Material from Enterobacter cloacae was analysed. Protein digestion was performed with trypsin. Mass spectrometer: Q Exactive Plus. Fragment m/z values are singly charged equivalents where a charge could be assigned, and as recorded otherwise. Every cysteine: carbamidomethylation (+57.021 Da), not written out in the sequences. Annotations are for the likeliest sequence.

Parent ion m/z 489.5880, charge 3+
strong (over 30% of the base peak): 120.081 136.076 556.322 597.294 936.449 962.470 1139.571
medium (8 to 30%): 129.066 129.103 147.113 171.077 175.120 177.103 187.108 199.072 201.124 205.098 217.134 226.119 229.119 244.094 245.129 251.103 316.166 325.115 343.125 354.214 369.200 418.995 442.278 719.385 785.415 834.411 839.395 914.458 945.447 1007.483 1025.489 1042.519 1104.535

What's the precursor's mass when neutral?
1465.742 Da, calculated as (m/z − 1.00728) × 3.

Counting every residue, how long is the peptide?
Length: 13 residues.

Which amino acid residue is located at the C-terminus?
The residue is lysine (K).

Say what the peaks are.
147.113,y1
785.415,y7
914.458,y8
1042.519,y9
1139.571,y10
229.119,b2
129.103,y1-H2O
1025.489,y9-NH3
201.124,a2

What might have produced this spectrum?
IDVPQETHDTLAK, 0.99

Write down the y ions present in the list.
y1, y7, y8, y9 and y10.